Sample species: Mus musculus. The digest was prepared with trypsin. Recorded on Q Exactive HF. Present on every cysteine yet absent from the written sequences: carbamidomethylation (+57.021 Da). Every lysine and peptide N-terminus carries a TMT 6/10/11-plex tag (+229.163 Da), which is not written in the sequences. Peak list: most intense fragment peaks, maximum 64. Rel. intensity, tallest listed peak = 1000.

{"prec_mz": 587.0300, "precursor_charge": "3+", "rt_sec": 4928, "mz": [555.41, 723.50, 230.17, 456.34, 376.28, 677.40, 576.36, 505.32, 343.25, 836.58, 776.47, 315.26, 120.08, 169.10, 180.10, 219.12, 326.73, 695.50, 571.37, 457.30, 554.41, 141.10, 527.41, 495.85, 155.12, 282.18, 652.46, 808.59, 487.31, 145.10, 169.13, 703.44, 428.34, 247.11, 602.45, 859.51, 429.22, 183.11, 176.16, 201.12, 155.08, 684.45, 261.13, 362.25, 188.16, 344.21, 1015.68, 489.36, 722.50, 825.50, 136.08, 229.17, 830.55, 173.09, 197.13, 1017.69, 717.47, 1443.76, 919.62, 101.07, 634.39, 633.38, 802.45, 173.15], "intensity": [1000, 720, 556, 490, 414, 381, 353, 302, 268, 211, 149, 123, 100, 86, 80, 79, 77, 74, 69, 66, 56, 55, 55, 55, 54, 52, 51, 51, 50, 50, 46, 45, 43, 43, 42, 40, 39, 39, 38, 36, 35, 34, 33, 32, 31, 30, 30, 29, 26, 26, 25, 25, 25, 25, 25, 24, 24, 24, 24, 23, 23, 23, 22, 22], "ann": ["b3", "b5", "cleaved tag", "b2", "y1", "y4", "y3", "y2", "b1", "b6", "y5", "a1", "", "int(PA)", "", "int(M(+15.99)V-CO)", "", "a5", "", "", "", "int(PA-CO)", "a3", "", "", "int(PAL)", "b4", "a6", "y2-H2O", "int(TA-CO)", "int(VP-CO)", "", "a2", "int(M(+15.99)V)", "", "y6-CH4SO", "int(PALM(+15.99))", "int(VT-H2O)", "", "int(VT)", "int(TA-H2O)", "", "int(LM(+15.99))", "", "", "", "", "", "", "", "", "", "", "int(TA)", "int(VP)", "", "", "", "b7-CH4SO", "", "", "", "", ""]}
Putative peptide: ILVPALM(+15.99)VTAEK, high
PTMs: oxidation on M7
Chemical formula: C75[13C]8H145N15[15N]2O21S
Calculated monoisotopic mass: 1758.0731 Da
Error: -2.8 ppm
Cleavages seen: 11 of 11
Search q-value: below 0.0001
Protein: Bifunctional epoxide hydrolase 2 (Ephx2, P34914)